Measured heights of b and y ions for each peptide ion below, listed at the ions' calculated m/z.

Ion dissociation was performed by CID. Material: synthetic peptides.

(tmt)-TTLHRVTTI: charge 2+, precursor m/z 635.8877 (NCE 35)
```text
  233.150/2 y2
  331.218/27 b1
  341.708/13 b4(2+)
  363.716/1 y6(2+)
  420.259/100 y7(2+)
  432.266/27 b2
  433.266/8 y4
  469.293/34 b6(2+)
  470.782/8 y8(2+)
  519.817/60 b7(2+)
  545.350/49 b3
  570.340/99 b8(2+)
  589.367/25 y5
  682.409/38 b4
  726.426/41 y6
  838.510/2 b5
  839.510/29 y7
  937.578/2 b6
  940.557/50 y8
  1038.626/3 b7
```

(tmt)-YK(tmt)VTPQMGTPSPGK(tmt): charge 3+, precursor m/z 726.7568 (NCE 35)
```text
  265.679/7 y3(2+)
  309.195/1 y4(2+)
  357.721/6 y5(2+)
  375.749/5 b2(2+)
  376.276/12 y1
  393.234/3 b1
  408.245/2 y6(2+)
  425.284/9 b3(2+)
  433.297/9 y2
  475.807/43 b4(2+)
  502.276/2 y8(2+)
  524.334/1 b5(2+)
  530.350/54 y3
  566.305/3 y9(2+)
  588.363/40 b6(2+)
  614.831/9 y10(2+)
  617.382/18 y4
  653.883/55 b7(2+)
  665.355/2 y11(2+)
  682.394/86 b8(2+)
  714.435/100 y5
  714.890/47 y12(2+)
  732.918/21 b9(2+)
  750.491/6 b2
  781.444/3 b10(2+)
  815.482/10 y6
  824.960/15 b11(2+)
  849.560/9 b3
  872.504/19 y7
  873.487/7 b12(2+)
  893.518/4 y13(2+)
  950.608/27 b4
  1003.544/14 y8
  1131.603/2 y9
  1175.719/5 b6
  1228.656/10 y10
  1306.759/2 b7
  1329.703/1 y11
  1363.781/2 b8
  1464.828/10 b9
```

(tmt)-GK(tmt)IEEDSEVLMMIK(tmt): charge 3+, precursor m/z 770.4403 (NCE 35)
```text
  376.276/41 y1
  379.270/3 b3(2+)
  443.792/13 b4(2+)
  482.300/1 y6(2+)
  489.360/48 y2
  508.313/10 b5(2+)
  546.822/3 y7(2+)
  565.827/92 b6(2+)
  590.338/3 y8(2+)
  609.343/11 b7(2+)
  620.400/55 y3
  644.450/2 b2
  647.851/2 y9(2+)
  673.864/100 b8(2+)
  712.372/2 y10(2+)
  723.398/92 b9(2+)
  751.441/73 y4
  776.894/1 y11(2+)
  779.940/63 b10(2+)
  833.436/1 y12(2+)
  845.460/96 b11(2+)
  864.525/36 y5
  886.576/2 b4
  910.981/53 b12(2+)
  963.593/13 y6
  967.523/30 b13(2+)
  1012.065/3 y13(2+)
  1092.636/3 y7
  1130.646/2 b6
  1179.668/19 y8
  1217.678/2 b7
  1294.695/4 y9
  1346.720/3 b8
  1423.737/1 y10
  1445.789/3 b9
  1558.873/2 b10
```

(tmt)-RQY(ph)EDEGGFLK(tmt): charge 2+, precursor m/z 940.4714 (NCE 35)
```text
  376.276/30 y1
  386.271/10 b1
  489.360/9 y2
  501.218/1 b5(2+)
  514.330/2 b2
  562.295/2 y8(2+)
  622.761/1 b8(2+)
  636.428/6 y3
  693.450/7 y4
  696.295/3 b9(2+)
  750.471/37 y5
  752.837/2 b10(2+)
  757.360/3 b3
  879.514/100 y6
  886.402/24 b4
  994.541/15 y7
  1001.429/96 b5
  1123.583/3 y8
  1130.472/18 b6
  1187.493/4 b7
  1244.515/4 b8
  1366.613/4 y9
  1391.583/9 b9
  1504.667/25 b10
```

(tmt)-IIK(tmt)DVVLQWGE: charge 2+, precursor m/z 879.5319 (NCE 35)
```text
  343.254/4 b1
  391.161/4 y3
  456.338/6 b2
  514.349/8 b5(2+)
  519.220/3 y4
  563.884/14 b6(2+)
  620.426/25 b7(2+)
  632.304/3 y5
  651.866/6 y9(2+)
  684.455/100 b8(2+)
  731.372/3 y6
  777.495/37 b9(2+)
  806.005/58 b10(2+)
  813.596/6 b3
  830.441/7 y7
  928.623/13 b4
  1027.692/6 b5
  1126.760/18 b6
  1239.844/15 b7
  1302.725/6 y9
  1367.903/8 b8
  1415.810/3 y10
```

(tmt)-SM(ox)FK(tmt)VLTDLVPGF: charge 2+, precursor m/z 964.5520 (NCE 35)
```text
  320.160/2 y3
  698.899/10 b8(2+)
  755.441/20 b9(2+)
  804.975/100 b10(2+)
  853.502/2 b11(2+)
  882.013/3 b12(2+)
  1608.943/5 b10
```

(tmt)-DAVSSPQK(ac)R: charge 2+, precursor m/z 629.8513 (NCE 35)
```text
  285.672/7 y4(2+)
  329.188/3 y5(2+)
  345.197/77 b1
  416.234/55 b2
  457.756/2 y8(2+)
  473.283/14 y3
  515.303/94 b3
  542.795/19 b8(2+)
  570.336/41 y4
  602.335/41 b4
  657.368/27 y5
  689.367/56 b5
  744.400/89 y6
  786.419/4 b6
  843.468/40 y7
  914.478/100 b7
  1084.584/25 b8
```

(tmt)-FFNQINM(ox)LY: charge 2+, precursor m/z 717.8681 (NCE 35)
```text
  295.165/16 y2
  442.201/11 y3
  524.307/16 b2
  556.244/47 y4
  638.350/11 b3
  669.328/11 y5
  766.409/21 b4
  797.386/5 y6
  879.493/100 b5
  911.429/11 y7
  993.536/26 b6
  1140.571/53 b7
```

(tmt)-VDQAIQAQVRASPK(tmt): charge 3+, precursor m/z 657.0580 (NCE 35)
```text
  316.202/1 y4(2+)
  329.239/9 b1
  376.276/7 y1
  394.253/1 y5(2+)
  444.266/50 b2
  473.328/31 y2
  507.816/1 y7(2+)
  543.335/6 y8(2+)
  560.361/11 y3
  572.324/11 b3
  607.364/8 y9(2+)
  631.398/19 y4
  643.361/23 b4
  663.906/6 y10(2+)
  669.888/10 b10(2+)
  699.425/16 y11(2+)
  705.407/3 b11(2+)
  748.923/8 b12(2+)
  756.445/21 b5
  763.454/100 y12(2+)
  787.499/2 y5
  797.449/3 b13(2+)
  820.968/56 y13(2+)
  884.504/10 b6
  886.567/2 y6
  955.541/6 b7
  1014.626/2 y7
  1083.600/4 b8
  1085.663/3 y8
  1182.668/2 b9
  1213.721/2 y9
  1496.838/1 b12
```

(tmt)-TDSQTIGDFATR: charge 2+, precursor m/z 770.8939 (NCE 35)
```text
  276.167/1 y2
  331.218/5 b1
  347.204/2 y3
  446.245/40 b2
  494.272/92 y4
  504.759/1 y9(2+)
  533.277/3 b3
  609.299/2 y5
  661.335/8 b4
  666.321/9 y6
  779.405/4 y7
  875.467/16 b6
  880.452/10 y8
  932.489/6 b7
  1008.511/3 y9
  1047.516/100 b8
  1095.543/50 y10
  1194.584/5 b9
  1210.570/7 y11
  1265.621/5 b10
  1366.669/7 b11
```

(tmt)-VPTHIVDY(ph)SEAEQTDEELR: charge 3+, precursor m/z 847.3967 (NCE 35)
```text
  273.648/1 y4(2+)
  288.203/4 y2
  329.239/8 b1
  331.161/2 y5(2+)
  332.703/10 b4(2+)
  389.245/12 b5(2+)
  417.246/3 y3
  438.779/8 b6(2+)
  445.714/3 y7(2+)
  496.292/16 b7(2+)
  510.236/2 y8(2+)
  527.339/6 b3
  545.754/3 y9(2+)
  546.288/11 y4
  610.276/6 y10(2+)
  617.807/16 b8(2+)
  653.792/8 y11(2+)
  661.315/18 y5
  664.398/13 b4
  725.844/38 b10(2+)
  761.363/41 b11(2+)
  762.363/33 y6
  775.306/5 y12(2+)
  777.482/16 b5
  825.884/100 b12(2+)
  832.820/25 y13(2+)
  876.550/11 b6
  882.354/4 y14(2+)
  890.421/39 y7
  938.896/4 y15(2+)
  940.437/7 b14(2+)
  991.577/9 b7
  997.951/12 b15(2+)
  1007.425/2 y16(2+)
  1019.464/19 y8
  1057.949/2 y17(2+)
  1062.472/12 b16(2+)
  1090.501/26 y9
  1106.476/5 y18(2+)
  1126.994/7 b17(2+)
  1183.536/18 b18(2+)
  1219.544/7 y10
  1234.607/2 b8
  1306.576/7 y11
  1450.682/1 b10
  1521.719/2 b11
  1549.605/5 y12
  1664.632/6 y13
  1763.701/4 y14
```

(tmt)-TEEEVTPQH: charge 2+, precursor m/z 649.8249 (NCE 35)
```text
  284.135/1 y2
  381.188/34 y3
  460.260/3 b2
  482.236/7 y4
  581.304/3 y5
  589.303/6 b3
  710.347/2 y6
  718.346/13 b4
  817.414/26 b5
  839.389/2 y7
  918.462/100 b6
  1015.515/1 b7
  1143.573/45 b8
```

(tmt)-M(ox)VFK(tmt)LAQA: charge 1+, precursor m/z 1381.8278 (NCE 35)
```text
  476.274/1 b2
  623.342/3 b3
  759.493/14 y5
  906.561/19 y6
  980.600/45 b4
  1005.629/19 y7
  1093.684/66 b5
  1164.722/66 b6
  1292.780/100 b7
```

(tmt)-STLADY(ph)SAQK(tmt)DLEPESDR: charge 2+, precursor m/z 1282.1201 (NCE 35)
```text
  377.178/5 y3
  418.250/6 b2
  506.221/2 y4
  531.334/11 b3
  602.371/12 b4
  603.273/88 y5
  717.398/91 b5
  732.316/12 y6
  802.410/2 y12(2+)
  845.400/100 y7
  859.924/2 b11(2+)
  916.466/3 b12(2+)
  923.925/13 y13(2+)
  960.428/26 y8
  980.987/4 b13(2+)
  981.438/10 y14(2+)
  1016.957/5 y15(2+)
  1029.513/4 b14(2+)
  1047.460/3 b7
  1073.499/6 y16(2+)
  1094.035/3 b15(2+)
  1118.497/9 b8
  1124.023/12 y17(2+)
  1137.551/10 b16(2+)
  1195.064/22 b17(2+)
  1246.555/17 b9
  1317.685/11 y9
  1445.743/6 y10
  1516.781/8 y11
  1603.813/19 y12
  1718.840/53 b11
  1831.924/9 b12
  1846.842/34 y13
  1960.967/44 b13
  1961.869/56 y14
```